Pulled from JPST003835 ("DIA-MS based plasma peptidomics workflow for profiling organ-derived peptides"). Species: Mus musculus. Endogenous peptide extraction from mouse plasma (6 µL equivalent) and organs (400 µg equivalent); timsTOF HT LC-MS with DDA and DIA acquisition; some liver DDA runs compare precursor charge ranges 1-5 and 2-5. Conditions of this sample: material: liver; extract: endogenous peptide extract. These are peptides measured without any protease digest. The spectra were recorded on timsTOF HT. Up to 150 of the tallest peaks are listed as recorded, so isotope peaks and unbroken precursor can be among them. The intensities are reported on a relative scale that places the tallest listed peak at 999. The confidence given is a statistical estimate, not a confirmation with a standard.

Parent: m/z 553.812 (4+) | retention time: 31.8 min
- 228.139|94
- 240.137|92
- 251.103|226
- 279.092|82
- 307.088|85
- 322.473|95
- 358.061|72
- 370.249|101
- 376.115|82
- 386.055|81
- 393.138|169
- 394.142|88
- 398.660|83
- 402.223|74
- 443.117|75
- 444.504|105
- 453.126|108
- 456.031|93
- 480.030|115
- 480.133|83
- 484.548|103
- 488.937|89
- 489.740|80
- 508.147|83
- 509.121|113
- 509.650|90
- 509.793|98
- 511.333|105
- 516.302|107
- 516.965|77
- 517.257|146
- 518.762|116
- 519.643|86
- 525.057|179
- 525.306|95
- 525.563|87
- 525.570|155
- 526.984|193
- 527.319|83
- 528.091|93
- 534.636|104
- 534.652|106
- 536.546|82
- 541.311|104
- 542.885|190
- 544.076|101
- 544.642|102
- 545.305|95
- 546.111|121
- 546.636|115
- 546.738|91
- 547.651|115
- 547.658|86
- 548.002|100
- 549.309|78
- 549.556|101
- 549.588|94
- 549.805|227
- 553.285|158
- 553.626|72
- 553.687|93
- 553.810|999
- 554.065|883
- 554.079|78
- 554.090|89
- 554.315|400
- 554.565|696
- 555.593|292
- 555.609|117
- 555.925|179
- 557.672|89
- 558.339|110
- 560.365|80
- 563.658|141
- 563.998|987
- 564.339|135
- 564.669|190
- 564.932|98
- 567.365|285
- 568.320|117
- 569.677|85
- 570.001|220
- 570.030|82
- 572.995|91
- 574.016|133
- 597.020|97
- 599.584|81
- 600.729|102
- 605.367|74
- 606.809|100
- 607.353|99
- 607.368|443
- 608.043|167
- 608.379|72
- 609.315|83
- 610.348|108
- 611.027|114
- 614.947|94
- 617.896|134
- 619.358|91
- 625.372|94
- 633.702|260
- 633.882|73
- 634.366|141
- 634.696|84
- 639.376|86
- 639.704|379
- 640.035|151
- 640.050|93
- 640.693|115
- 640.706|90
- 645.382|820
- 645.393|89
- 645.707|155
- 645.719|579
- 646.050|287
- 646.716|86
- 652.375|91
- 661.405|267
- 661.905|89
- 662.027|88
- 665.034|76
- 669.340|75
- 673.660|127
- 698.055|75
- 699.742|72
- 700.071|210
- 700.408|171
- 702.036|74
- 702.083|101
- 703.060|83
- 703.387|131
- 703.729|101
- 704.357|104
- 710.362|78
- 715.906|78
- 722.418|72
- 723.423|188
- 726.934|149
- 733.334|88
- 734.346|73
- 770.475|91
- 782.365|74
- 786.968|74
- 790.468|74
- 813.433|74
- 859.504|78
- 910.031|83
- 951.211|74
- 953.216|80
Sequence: DYNIQKESTLHLVLRLRGG
How sure: good
PTMs: none
Share of listed intensity explained: 35%
Backbone bonds with an ion: 9 of 18
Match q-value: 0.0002
Identified fragments:
553.810 → parent++++
554.065 → parent++++ isotope
645.382 → y17+++
554.565 → parent++++ 3rd isotope
645.719 → y17+++ isotope
607.368 → y16+++
554.315 → parent++++ 2nd isotope
646.050 → y17+++ 2nd isotope
567.365 → y10++
661.405 → y12++
549.805 → parent-NH3++++ isotope
251.103 → a2
526.984 → y14+++
393.138 → b3
617.896 → y11++
558.339 → y5
541.311 → y5-NH3
549.556 → parent-NH3++++
661.905 → y12++ isotope
394.142 → b3 isotope
569.677 → y15+++
527.319 → y14+++ isotope
279.092 → b2
376.115 → b3-NH3
549.309 → parent-H2O++++
699.742 → y18+++